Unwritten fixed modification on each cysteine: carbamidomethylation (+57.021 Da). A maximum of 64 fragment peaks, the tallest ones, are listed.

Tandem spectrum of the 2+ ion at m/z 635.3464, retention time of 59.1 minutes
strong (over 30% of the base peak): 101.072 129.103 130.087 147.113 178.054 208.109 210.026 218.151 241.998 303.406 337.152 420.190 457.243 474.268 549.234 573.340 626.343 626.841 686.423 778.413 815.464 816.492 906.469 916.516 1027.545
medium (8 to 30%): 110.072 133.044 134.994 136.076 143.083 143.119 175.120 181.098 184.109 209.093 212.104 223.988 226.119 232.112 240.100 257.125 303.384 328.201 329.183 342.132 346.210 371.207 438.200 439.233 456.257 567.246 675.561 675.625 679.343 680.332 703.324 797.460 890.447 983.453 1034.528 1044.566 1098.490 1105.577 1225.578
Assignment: QPQTELVQQAK (99%)
PTMs: none; Elemental formula: C54H92N16O19; Precursor error: +4.6 ppm; Explained intensity: 65%; Backbone bonds with an ion: 9 of 10; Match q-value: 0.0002; Observed mass: 1268.678 Da
Fragment matches:
y1+ 147.113
y2+ 218.151
y3+ 346.210
y4+ 474.268
y5+ 573.340
y6+ 686.423
y7+ 815.464
y8+ 916.516
y9+ 1044.566
b2+ 226.119
y1-H2O+ 129.103
y1-NH3+ 130.087
y3-H2O+ 328.201
y3-NH3+ 329.183
y4-H2O+ 456.257
y4-NH3+ 457.243
y7-H2O+ 797.460
y9-NH3+ 1027.545
b2-H2O+ 208.109
b2-NH3+ 209.093
b3-NH3+ 337.152
b4-NH3+ 438.200
b5-NH3+ 567.246
b6-H2O+ 679.343
b6-NH3+ 680.332
b7-H2O+ 778.413
b8-H2O+ 906.469
b9-H2O+ 1034.528
b10-H2O+ 1105.577
a1+ 101.072
p-H2O++ 626.343
int(QQ) 257.125
p-H2O++ isotope 626.841

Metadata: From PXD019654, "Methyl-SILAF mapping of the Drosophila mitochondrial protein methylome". The sample was prepared from Drosophila melanogaster. The enzyme used for digestion was trypsin. Method used for fragmentation: HCD.